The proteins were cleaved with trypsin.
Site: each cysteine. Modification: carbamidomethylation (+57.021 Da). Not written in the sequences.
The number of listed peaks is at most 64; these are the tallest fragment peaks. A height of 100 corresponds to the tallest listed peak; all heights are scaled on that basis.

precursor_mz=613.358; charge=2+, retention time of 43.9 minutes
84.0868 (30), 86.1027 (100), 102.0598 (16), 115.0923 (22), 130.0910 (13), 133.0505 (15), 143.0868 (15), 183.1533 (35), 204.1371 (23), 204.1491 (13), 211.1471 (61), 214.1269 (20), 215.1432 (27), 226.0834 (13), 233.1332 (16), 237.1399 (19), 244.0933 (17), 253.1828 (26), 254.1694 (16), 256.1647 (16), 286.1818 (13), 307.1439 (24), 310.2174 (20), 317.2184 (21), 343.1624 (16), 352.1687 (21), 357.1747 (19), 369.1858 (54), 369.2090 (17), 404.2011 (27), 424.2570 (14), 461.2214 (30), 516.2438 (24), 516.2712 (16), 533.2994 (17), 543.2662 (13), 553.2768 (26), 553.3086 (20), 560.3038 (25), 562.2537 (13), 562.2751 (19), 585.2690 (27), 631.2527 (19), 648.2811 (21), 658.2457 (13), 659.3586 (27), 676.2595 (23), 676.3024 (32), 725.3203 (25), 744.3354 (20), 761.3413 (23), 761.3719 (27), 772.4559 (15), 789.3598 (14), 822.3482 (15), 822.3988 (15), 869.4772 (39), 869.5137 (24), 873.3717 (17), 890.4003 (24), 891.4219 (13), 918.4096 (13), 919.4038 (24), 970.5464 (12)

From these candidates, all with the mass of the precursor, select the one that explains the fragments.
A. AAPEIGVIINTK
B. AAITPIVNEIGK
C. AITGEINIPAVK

B
Compare the matched b and y ions: 2 for A, 9 for B and 2 for C.

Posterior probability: 99%
Annotated peaks: 204.1371 y2 +GK, 317.2184 y3 +I, 560.3038 y5 +NE, 659.3586 y6 +V, 772.4559 y7 +I, 869.5137 y8 +P, 970.5464 y9 +T, 143.0868 b2 +AA, 256.1647 b3 +I, 130.0910 y1-17, 543.2662 y5-17